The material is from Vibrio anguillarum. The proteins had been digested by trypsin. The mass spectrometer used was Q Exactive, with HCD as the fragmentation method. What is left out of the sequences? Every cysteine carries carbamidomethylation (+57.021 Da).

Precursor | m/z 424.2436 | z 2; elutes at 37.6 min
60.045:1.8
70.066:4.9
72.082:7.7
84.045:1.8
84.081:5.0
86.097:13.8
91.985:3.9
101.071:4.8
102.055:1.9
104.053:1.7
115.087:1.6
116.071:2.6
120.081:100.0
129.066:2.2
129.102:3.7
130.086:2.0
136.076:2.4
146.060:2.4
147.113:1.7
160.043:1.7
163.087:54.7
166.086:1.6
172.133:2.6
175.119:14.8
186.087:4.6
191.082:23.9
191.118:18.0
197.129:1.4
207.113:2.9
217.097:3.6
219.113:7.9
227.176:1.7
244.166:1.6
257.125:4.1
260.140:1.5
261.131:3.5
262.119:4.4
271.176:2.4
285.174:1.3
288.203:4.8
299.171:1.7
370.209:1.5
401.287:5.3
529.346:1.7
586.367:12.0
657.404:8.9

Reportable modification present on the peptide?
Yes, specifically carbamylation on the N-terminus.

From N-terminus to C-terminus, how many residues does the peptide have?
It contains 7 residues.

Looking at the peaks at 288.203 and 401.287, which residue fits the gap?
Between the peaks lies a gap of 113.084, matching leucine or isoleucine (L/I), for which the residue mass is 113.084.

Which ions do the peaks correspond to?
  84.045 immonium Q-NH3
  86.097 immonium L/I
  101.071 immonium Q
  120.081 immonium F
  129.066 int AG
  163.087 a1
  175.119 y1
  186.087 int GQ
  191.082 b1
  227.176 int IL
  257.125 int AGQ
  262.119 b2
  271.176 y2-NH3
  285.174 y5-NH3 2+
  288.203 y2
  299.171 int GQI
  370.209 int AGQI
  401.287 y3
  529.346 y4
  586.367 y5
  657.404 y6

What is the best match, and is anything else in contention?
- (carb)-FAGQILR (90%)